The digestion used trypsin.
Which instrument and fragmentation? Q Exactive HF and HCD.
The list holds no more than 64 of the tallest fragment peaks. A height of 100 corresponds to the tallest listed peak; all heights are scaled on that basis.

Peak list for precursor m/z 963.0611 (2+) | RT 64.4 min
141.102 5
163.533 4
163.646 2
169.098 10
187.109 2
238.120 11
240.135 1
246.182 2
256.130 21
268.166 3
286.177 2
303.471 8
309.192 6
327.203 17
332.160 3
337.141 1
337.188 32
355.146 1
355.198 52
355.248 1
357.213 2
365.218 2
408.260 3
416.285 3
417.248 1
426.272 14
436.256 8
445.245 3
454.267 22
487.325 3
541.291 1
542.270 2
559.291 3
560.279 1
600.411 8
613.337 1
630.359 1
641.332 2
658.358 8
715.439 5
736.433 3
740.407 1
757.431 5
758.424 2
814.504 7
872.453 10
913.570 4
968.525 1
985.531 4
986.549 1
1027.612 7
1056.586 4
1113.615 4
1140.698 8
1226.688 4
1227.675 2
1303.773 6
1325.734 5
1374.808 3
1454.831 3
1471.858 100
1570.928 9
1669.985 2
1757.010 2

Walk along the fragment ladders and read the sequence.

The precursor ion at m/z 963.0611 carries charge 2+, so its neutral mass is 1924.108 Da.

The y series is read from the C-terminus and starts from water plus a proton (19.018):
y2 246.182: +227.164 = a gap that could be K + V
y4 416.285: +170.103 = a gap that could be A + V, or G + L/I
y5 487.325: +71.040 = A
y6 600.411: +113.086 = L/I
y7 715.439: +115.028 = D
y8 814.504: +99.065 = V
y9 913.570: +99.066 = V
y10 1027.612: +114.042 = N
y11 1140.698: +113.086 = L/I
y12 1303.773: +163.075 = Y
y13 1374.808: +71.035 = A
y14 1471.858: +97.050 = P
y15 1570.928: +99.070 = V
y16 1669.985: +99.057 = V
y17 1757.010: +87.025 = S
Spacing between the final y ion and MH+: 168.10 = a gap that could be A + P

b series (read from the N-terminus; start 1.007, a proton):
b2 169.098: +168.091 = a gap that could be A + P
b3 256.130: +87.032 = S
b4 355.198: +99.068 = V
b5 454.267: +99.069 = V

Putting the steps together: <168.091>SVVPAYLNVVDLA<170.103><227.164>. This is not a full sequence. I and L are not distinguished.

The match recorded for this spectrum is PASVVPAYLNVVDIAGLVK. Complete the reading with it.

168.091: PA, 168.090 by calculation
170.103: GL, 170.106 by calculation
227.164: VK, 227.163 by calculation
Calculated mass 1924.103 Da; observed 1924.108 Da.

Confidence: very strong
Annotation:
a2 141.10
b2 169.10
int SV 187.11
b3-H2O 238.12
y2 246.18
b3 256.13
int VPA 268.17
int SVV 286.18
a4 327.20
int PAY 332.16
b4-H2O 337.19
b4 355.20
int ASVV 357.21
y4 416.29
a5 426.27
b5-H2O 436.26
int PAYL 445.25
b5 454.27
y5 487.33
int PAYLN 559.29
y6 600.41
int PAYLNV 658.36
y7 715.44
y14^2+ 736.43
y8 814.50
y9 913.57
y10 1027.61
y11 1140.70
y12 1303.77
b13 1325.73
y13 1374.81
y14-NH3 1454.83
y14 1471.86
y15 1570.93
y16 1669.99
y17 1757.01